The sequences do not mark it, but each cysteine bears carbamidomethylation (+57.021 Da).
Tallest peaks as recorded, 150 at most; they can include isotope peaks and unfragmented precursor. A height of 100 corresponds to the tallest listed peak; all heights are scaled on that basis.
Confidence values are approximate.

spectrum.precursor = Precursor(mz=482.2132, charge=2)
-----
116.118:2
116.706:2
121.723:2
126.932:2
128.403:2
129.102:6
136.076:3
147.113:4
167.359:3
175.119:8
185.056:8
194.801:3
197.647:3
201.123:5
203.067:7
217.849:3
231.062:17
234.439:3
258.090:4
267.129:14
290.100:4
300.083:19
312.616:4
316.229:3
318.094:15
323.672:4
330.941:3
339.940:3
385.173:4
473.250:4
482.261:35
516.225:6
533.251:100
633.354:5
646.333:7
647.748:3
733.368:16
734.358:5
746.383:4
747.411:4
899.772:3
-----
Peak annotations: 175.12 = y1 | 533.25 = y4 | 267.13 = y4++ | 646.33 = y5 | 323.67 = y5++ | 733.37 = y6 | 231.06 = b2 | 318.09 = b3 | 516.23 = y4-NH3 | 300.08 = b3-H2O | 203.07 = a2 | 290.10 = a3 | 201.12 = int. SL | 258.09 = int. PC
Best hit: DDSLPCTR - 90%
Mods: only the fixed ones
Molecular formula: C37H62N12O16S
Calculated mass: 962.4127 Da
Intensity explained: 64%
Cleavages seen: 4 of 7
From protein: Eukaryotic translation initiation factor 2 subunit 3 (eIF2gamma, Q24208)
Position in protein: 109-116
Neutral mass: 962.412 Da

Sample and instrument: Sample: Drosophila melanogaster. The study identifies proteins that bind Vha68-3 in Drosophila S2 cells. HA-tagged Vha68-3 was expressed and immunoprecipitated with anti-HA beads, and bound proteins were identified by label-free LC-MS/MS and compared with a control immunoprecipitation. HA-tag immunoprecipitation from transfected S2 cells; SDS-PAGE, in-gel trypsin digestion, StageTip desalting; Easy-nLC 1200 C18 nanoLC, Orbitrap Fusion Lumos DDA with HCD; label-free quantification. Proteolysis: trypsin. The measurements were made on Orbitrap Fusion Lumos. Where isotope peaks gave a fragment's charge, it was converted to its singly charged m/z.